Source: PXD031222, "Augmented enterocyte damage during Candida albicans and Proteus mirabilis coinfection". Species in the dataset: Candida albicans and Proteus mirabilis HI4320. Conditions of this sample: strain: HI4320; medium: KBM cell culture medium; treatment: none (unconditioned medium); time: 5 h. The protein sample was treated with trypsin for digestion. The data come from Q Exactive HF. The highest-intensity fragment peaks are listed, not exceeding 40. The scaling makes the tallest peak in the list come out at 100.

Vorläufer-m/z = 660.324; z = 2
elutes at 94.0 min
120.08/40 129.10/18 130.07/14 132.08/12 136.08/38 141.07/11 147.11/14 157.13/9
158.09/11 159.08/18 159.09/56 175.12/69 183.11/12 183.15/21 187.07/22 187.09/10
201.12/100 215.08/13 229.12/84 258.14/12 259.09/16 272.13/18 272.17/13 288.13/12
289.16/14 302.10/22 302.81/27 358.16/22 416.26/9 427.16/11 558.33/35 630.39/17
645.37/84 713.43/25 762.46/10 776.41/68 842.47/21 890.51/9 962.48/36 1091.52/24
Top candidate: VEEWMSGLVNR
Chance of being right: 99%
Modifications: none | Chemical formula: C57H90N16O18S | Calculated mass: 1318.6340 Da | Bond coverage: 7 of 10 | Source protein: DNA gyrase subunit B (gyrB, B4F0U8) | Measured neutral mass: 1318.633 Da
Annotated peaks:
- 158.09: y1-NH3
- 159.09: immonium W
- 175.12: y1
- 201.12: a2
- 229.12: b2
- 258.14: SGL internal
- 259.09: EE internal
- 272.13: y2-NH3
- 289.16: y2
- 358.16: b3
- 558.33: y5
- 645.37: y6
- 776.41: y7
- 962.48: y8
- 1091.52: y9